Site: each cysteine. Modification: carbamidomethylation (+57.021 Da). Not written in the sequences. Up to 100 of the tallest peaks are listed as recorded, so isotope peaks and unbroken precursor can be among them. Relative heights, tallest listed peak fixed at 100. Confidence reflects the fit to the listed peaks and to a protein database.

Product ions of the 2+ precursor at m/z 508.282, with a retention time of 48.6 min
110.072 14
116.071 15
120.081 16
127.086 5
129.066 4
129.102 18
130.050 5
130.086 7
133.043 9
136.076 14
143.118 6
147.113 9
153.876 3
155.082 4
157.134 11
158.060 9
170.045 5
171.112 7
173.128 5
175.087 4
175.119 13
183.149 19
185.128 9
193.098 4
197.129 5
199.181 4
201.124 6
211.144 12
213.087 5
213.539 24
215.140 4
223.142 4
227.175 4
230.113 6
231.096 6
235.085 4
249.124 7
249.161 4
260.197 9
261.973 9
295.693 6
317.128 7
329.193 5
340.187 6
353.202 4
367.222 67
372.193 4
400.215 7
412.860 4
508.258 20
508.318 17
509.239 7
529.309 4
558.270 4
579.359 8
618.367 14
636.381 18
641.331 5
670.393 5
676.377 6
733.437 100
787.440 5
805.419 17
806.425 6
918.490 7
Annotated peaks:
- y1, 175.119
- y3, 329.193
- y5, 529.309
- y6, 676.377
- y7, 805.419
- b2, 211.144
- b3, 340.187
- a2, 183.149
- Imm-F, 120.081
- y7 isotope, 806.425
Potential peptides: {"PLEFTVPGR": 0.90}
PTMs: none; Monoisotopic mass: 1014.5498 Da; Explained intensity: 15%; Cleavages seen: 5 of 8; Protein match: thioredoxin-disulfide reductase (NADPH) (txnrd3, A0A8M1PCD1); Precursor neutral mass: 1014.549 Da

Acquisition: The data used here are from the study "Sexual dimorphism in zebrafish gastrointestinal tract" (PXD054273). The biological material was derived from Danio rerio. Sample conditions: material: gastrointestinal tract. The enzyme used for digestion was trypsin. Acquired on Q Exactive HF with HCD.